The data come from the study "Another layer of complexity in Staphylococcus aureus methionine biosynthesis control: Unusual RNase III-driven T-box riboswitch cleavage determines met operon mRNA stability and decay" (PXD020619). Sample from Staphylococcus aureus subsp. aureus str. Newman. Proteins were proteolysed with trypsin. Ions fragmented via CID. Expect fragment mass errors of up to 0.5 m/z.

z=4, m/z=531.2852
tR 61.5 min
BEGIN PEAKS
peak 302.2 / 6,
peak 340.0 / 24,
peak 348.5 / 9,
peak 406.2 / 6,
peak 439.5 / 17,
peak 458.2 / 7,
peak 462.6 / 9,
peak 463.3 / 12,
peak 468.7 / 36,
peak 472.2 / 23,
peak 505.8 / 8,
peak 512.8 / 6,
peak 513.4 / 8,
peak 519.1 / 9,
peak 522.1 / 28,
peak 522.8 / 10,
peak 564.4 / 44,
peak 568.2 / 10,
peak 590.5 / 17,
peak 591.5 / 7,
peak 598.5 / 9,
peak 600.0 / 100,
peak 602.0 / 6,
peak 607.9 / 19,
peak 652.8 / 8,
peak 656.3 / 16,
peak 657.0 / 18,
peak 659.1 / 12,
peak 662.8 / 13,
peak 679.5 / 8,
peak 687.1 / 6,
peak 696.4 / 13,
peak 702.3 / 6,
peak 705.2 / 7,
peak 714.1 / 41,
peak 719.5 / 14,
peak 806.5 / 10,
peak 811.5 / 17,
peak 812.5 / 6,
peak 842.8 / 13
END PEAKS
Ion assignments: 302.2 is y2+; 406.2 is y6++; 468.7 is y12+++; 519.1 is b14+++; 564.4 is b10++; 568.2 is y4+; 590.5 is b5+ or y10++; 600.0 is b11++; 607.9 is b16+++; 656.3 is b12++; 659.1 is y11++; 696.4 is y5+; 714.1 is b13++; 719.5 is b6+; 806.5 is b7+; 811.5 is y6+; 812.5 is y6+ M+1; 842.8 is b15++
Best candidate: R(+10.01)PVLNESHLAAIDQEHFK(+8.01) (prob. 0.50) / R(+10.01)PVLNESHIAAIDQEHFK(+8.01) (prob. 0.50)